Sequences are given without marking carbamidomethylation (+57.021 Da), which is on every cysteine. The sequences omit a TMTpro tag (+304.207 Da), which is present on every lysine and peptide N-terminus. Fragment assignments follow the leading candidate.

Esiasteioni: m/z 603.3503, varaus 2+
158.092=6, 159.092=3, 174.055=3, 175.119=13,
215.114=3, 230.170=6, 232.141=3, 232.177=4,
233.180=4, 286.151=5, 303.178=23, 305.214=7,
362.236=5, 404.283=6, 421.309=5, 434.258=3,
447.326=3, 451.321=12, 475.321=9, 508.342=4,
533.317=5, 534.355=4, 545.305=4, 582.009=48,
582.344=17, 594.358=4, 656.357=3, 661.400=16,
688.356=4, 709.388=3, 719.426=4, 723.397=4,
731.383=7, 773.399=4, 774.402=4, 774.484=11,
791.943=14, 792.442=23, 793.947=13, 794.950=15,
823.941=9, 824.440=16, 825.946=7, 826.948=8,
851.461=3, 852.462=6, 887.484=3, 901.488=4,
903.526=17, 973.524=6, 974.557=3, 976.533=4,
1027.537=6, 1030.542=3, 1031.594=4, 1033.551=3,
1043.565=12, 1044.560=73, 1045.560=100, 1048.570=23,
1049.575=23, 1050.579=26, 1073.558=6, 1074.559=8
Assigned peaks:
mz,ion
175.119,y1
232.141,y2
303.178,y3
545.305,y5
731.383,y6
362.236,b1
475.321,b2
661.400,b3
774.484,b4
903.526,b5
974.557,b6
1031.594,b7
158.092,y1-NH3
215.114,y2-NH3
286.151,y3-NH3
447.326,a2
159.092,W immonium
305.214,cleaved tag
Peptide call: GIWLEAGR
Match probability: 99%
Next best: none
Molecular formula: C49[13C]7H89N13[15N]2O14
Monoisotopic mass: 1204.6889 Da
Explained intensity: 20%
Cleavages seen: 7 of 7
Species: Mus musculus
Order taken from the database: none

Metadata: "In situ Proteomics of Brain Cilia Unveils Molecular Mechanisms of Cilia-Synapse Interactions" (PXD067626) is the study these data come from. The analysed material came from Mus musculus. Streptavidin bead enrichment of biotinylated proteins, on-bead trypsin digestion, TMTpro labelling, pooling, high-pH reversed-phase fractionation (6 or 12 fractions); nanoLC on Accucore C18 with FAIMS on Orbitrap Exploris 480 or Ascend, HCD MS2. Experimental condition: extract: streptavidin-enriched biotinylated proteins; fraction: fraction 7. Digestion was done with trypsin. MS2 fragmentation method: HCD.